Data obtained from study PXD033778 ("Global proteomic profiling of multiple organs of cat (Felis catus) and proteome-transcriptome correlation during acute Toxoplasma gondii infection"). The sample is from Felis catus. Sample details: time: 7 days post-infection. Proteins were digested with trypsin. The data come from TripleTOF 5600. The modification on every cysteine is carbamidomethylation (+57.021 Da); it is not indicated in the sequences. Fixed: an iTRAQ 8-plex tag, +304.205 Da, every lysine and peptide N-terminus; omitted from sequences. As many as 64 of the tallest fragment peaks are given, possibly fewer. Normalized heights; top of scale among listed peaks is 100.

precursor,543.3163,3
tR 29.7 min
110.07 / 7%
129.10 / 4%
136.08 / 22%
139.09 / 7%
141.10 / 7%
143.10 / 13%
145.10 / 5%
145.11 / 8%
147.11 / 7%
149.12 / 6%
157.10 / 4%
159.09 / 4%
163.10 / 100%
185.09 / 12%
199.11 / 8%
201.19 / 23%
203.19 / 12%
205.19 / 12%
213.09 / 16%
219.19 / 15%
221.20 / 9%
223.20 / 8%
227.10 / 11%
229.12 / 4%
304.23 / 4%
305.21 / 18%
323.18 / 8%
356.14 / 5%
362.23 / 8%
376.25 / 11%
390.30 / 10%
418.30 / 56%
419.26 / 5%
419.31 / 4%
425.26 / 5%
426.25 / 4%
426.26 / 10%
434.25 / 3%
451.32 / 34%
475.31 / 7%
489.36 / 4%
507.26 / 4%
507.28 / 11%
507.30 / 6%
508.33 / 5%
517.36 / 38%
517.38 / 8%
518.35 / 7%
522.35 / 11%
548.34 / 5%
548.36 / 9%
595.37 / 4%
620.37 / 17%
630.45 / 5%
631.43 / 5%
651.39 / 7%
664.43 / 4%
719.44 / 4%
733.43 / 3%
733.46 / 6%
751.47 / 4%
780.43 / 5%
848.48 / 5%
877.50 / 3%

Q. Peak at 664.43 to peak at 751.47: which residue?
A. A difference of 87.04 is observed; it matches serine (S), residue mass 87.03.

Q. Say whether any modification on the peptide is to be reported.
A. No, nothing to report.

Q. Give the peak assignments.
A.
* 451.32 = y1 +K
* 522.35 = y2 +A
* 651.39 = y3 +E
* 780.43 = y4 +E
* 877.50 = y5 +P
* 418.30 = b1 +I
* 517.36 = b2 +V
* 664.43 = b3 +F
* 751.47 = b4 +S
* 733.46 = b4-H2O
* 390.30 = a1
* 489.36 = a2
* 356.14 = internal-PEE
* 305.21 = whole tag

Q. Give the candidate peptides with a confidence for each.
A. IVFSPEEAK (prob. 99%)

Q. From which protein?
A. Succinate--CoA ligase [ADP-forming] subunit beta, mitochondrial (SUCLA2, A0ABI7ZC75), residues 125 to 133.

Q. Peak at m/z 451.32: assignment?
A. m/z 451.32 = y1; the last residue (K), charge 1+.

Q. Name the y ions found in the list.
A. y1, y2, y3, y4 and y5.